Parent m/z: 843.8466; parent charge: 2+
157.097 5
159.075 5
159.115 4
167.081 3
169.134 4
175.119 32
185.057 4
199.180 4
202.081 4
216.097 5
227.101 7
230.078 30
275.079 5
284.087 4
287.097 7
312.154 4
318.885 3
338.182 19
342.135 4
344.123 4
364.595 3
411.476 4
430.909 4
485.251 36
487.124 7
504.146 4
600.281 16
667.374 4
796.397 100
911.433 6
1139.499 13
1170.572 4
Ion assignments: 159.075 [internal-GT]; 175.119 [y1]; 202.081 [a2]; 230.078 [b2]; 275.079 [internal-C[+57.0215]N]; 287.097 [b3]; 312.154 [internal-DPV]; 338.182 [y2]; 344.123 [internal-NND]; 485.251 [y3]; 600.281 [y4]; 796.397 [y6]; 911.433 [y7]; 1139.499 [y9]
Sequence: NDGTC[+57.0215]NNDPVDFYR
Reliability: very strong
Chemical formula: C69H99N21O27S
Precursor error: +2.8 ppm
Bonds covered: 9 of 13
Source protein: Slit homolog 2 protein (Slit2, Q9R1B9)
Species: Mus musculus
Observed mass: 1685.679 Da

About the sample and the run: The biological source of the sample is Mus musculus. The proteins were cleaved with trypsin. How were the spectra acquired? On Q Exactive, using HCD.